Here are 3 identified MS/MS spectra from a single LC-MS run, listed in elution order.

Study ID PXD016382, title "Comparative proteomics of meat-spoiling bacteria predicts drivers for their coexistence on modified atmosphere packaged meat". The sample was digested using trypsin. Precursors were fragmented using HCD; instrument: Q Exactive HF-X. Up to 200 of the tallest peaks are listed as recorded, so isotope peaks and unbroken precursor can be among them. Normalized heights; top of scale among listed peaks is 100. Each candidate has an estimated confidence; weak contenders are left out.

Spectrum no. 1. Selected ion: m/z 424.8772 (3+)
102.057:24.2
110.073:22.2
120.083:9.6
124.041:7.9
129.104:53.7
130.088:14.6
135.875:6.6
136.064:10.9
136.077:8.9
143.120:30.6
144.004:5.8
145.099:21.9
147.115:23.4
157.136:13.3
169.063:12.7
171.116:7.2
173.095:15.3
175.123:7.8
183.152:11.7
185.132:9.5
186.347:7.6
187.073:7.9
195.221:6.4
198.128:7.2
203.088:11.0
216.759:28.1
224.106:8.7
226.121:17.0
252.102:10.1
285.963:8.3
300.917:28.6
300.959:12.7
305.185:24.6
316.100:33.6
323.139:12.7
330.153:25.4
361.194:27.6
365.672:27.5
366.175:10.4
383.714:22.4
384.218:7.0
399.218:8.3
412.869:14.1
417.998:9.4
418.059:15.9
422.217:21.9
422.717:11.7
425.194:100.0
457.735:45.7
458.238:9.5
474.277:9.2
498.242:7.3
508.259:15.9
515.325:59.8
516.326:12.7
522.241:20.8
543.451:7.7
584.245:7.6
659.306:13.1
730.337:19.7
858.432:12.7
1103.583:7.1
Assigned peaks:
mz,ion
147.115,y1
305.185,y3
522.241,y5
659.306,y6
330.153,y6++
730.337,y7
365.672,y7++
422.217,y8++
457.735,y9++
508.259,y10++
187.073,b2
129.104,y1-H2O
130.088,y1-NH3
224.106,y4-H2O++
169.063,b2-H2O
102.057,a1
110.073,Imm-H
366.175,y7++ 13C
422.717,y8++ 13C
458.238,y9++ 13C
Peptide matches:
1. EGATAIAHGC[Carbamidomethyl]TGK (99%)

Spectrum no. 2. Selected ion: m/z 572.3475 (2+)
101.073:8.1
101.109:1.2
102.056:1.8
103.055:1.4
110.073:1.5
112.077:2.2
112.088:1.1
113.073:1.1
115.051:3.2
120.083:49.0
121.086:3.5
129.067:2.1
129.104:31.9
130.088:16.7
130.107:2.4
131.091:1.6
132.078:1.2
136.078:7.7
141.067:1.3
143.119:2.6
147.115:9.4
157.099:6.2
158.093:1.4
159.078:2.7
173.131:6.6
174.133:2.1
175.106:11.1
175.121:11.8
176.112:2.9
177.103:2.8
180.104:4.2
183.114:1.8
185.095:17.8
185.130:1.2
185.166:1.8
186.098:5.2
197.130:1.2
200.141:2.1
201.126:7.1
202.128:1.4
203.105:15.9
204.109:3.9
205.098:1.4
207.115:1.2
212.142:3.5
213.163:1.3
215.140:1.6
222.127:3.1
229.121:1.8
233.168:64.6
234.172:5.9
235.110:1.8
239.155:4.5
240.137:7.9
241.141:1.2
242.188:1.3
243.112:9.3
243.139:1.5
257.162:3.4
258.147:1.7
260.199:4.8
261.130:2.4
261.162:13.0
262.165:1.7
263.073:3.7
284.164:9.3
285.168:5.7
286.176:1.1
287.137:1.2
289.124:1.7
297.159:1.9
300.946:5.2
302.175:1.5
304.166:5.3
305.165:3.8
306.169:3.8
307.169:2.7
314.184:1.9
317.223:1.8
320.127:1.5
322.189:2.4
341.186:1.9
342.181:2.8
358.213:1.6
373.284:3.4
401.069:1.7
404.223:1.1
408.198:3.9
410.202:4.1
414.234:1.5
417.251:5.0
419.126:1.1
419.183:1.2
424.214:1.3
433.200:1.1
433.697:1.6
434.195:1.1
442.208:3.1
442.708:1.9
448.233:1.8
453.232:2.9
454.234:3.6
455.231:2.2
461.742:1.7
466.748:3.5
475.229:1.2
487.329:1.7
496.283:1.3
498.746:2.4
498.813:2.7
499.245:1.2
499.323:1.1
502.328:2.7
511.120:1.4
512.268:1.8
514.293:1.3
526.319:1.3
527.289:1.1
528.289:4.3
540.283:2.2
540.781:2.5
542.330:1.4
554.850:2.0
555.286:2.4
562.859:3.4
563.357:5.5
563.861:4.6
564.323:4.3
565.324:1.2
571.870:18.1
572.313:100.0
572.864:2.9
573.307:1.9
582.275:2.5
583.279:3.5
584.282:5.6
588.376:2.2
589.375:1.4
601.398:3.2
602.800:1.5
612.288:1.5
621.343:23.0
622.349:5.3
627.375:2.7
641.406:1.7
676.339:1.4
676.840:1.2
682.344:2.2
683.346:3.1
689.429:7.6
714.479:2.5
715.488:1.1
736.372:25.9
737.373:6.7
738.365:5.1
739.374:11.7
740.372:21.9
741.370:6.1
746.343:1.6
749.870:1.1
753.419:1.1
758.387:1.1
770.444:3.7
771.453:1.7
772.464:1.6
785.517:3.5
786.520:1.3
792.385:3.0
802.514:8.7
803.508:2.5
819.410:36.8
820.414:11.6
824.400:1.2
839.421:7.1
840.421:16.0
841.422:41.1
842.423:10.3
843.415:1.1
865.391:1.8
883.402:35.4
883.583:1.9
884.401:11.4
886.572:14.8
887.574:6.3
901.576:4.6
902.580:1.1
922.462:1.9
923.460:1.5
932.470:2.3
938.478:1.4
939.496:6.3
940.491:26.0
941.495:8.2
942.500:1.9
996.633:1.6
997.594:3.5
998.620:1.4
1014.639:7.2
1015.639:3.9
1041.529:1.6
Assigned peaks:
mz,ion
147.115,y1
260.199,y2
317.223,y3
487.329,y5
588.376,y6
689.429,y7
802.514,y8
901.576,y9
115.051,b2
243.112,b3
342.181,b4
129.104,y1-H2O
130.088,y1-NH3
242.188,y2-H2O
286.176,y6-NH3++
883.583,y9-H2O
314.184,a4
101.073,Imm-Q
101.109,Imm-K
130.107,y1-H2O 13C
131.091,y1-NH3 13C
589.375,y6 13C
902.580,y9 13C
Peptide matches:
1. GGQVLTTGLGLK (90%)

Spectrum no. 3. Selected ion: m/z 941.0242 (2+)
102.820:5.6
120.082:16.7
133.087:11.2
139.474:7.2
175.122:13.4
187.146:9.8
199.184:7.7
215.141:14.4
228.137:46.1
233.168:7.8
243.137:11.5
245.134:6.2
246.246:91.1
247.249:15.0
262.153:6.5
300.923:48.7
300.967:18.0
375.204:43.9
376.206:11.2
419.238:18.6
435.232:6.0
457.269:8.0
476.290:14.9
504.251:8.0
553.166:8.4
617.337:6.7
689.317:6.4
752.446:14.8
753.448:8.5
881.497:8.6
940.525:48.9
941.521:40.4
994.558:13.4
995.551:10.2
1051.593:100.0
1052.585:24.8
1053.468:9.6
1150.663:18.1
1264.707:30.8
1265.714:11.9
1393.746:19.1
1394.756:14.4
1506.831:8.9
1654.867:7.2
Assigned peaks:
mz,ion
175.122,y1
262.153,y2
476.290,y4
752.446,y6
881.497,y7
994.558,y8
1051.593,y9
1150.663,y10
1264.707,y11
1393.746,y12
1506.831,y13
228.137,b2
375.204,b3
617.337,b5
187.146,int LT-CO
215.141,int LT
243.137,int LE
504.251,int NFLE
120.082,Imm-F
376.206,b3 13C
753.448,y6 13C
1265.714,y11 13C
1394.756,y12 13C
Peptide matches:
1. LNFLENVGLEYLTLSR (99%)